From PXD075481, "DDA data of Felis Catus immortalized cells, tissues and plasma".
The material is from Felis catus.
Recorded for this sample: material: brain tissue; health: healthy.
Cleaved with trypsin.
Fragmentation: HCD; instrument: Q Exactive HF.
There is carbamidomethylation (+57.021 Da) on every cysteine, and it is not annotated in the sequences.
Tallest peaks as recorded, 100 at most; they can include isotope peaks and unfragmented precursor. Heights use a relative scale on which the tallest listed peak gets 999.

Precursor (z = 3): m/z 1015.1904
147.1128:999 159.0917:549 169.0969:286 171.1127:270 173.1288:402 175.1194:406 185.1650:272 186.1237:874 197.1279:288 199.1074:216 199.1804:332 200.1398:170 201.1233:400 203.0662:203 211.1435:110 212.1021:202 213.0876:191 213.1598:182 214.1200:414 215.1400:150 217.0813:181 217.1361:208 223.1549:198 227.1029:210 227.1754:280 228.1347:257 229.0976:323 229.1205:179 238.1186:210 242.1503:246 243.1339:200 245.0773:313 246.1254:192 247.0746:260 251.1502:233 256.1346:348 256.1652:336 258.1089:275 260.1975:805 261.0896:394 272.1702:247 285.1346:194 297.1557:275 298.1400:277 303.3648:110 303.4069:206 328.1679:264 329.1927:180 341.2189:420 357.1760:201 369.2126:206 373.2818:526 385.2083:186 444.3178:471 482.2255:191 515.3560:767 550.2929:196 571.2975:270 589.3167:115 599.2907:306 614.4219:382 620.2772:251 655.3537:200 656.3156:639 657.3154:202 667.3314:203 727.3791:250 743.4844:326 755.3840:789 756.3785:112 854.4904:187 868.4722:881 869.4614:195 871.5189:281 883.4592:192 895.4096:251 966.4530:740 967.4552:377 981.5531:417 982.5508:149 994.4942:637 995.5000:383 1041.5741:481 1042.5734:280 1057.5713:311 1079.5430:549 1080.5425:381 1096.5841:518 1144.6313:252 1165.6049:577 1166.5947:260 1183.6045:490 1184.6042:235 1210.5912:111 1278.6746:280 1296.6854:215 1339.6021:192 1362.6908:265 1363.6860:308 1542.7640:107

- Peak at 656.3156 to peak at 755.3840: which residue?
  The spacing comes out at 99.0684. That corresponds to valine (V), residue mass 99.0684.

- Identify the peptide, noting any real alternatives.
  NVTFHGVLLDSLMDEGGNSWQEVAALLK - 99%

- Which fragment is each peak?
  {"147.1128": "y1", "159.0917": "immonium W", "171.1127": "int(VA)", "173.1288": "int(VT-CO)", "185.1650": "int(VL-CO)", "186.1237": "a2", "199.1804": "int(LL-CO)", "201.1233": "int(VT)", "203.0662": "int(DS)", "213.1598": "int(VL)", "214.1200": "b2", "217.0813": "int(DE-CO)", "227.1754": "int(LL)", "229.1205": "int(LD)", "242.1503": "int(VAA)", "245.0773": "int(DE)", "247.0746": "int(MD)", "256.1652": "int(AAL)", "258.1089": "int(QE)", "260.1975": "y2", "285.1346": "int(FH)", "297.1557": "b3-H2O", "298.1400": "b3-NH3", "357.1760": "int(QEV)", "373.2818": "y3", "444.3178": "y4", "515.3560": "y5", "571.2975": "a5", "599.2907": "b5", "614.4219": "y6", "656.3156": "b6", "657.3154": "b6 13C", "755.3840": "b7", "854.4904": "y8-NH3", "868.4722": "b8", "871.5189": "y8", "981.5531": "b9", "982.5508": "b9 13C", "1079.5430": "b10-NH3", "1080.5425": "b10-NH3 13C", "1096.5841": "b10", "1144.6313": "y10", "1165.6049": "b11-H2O", "1183.6045": "b11", "1184.6042": "b11 13C", "1278.6746": "b12-H2O", "1296.6854": "b12", "1542.7640": "b14"}
Likely co-fragmented peptide: HLEGLSEEAIMELNLPTGIPMVYELDK (3+, m/z 1014.52): b2 251.1502, y5 667.3314, b9 966.4530, y8 994.4942, y12 1362.6908